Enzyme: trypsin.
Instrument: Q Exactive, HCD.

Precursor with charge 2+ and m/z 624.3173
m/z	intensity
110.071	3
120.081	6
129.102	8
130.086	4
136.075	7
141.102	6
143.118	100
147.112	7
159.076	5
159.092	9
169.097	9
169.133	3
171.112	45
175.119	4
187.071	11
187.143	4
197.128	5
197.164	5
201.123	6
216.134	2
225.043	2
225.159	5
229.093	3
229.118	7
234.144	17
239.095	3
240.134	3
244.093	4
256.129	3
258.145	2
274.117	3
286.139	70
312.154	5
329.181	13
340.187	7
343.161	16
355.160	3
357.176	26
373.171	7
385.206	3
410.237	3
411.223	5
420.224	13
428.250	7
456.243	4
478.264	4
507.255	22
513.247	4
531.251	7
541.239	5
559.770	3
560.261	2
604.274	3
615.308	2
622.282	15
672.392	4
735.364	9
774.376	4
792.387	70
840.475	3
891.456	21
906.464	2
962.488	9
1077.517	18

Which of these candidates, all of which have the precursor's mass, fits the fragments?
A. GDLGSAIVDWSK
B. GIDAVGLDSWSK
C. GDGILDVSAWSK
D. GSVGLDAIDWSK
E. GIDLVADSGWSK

B
Matched b and y fragment ions: 6 for A, 14 for B, 6 for C, 3 for D and 7 for E.

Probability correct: 0.99
Peaks accounted for:
129.102	y1-18
130.086	y1-17
143.118	a2
147.112	y1
159.076	int DA-28
159.092	Imm-W
171.112	b2
187.071	int DA
201.123	int ID-28
216.134	y2-18
229.118	int ID
234.144	y2
258.145	a3
274.117	int SW
286.139	b3
329.181	a4
343.161	int DAVG
357.176	b4
373.171	int GLDS
385.206	int VGLD
420.224	y3
428.250	a5
456.243	b5
507.255	y4
604.274	y5-18
615.308	p-18^2+
622.282	y5
735.364	y6
774.376	y7-18
792.387	y7
891.456	y8
962.488	y9
1077.517	y10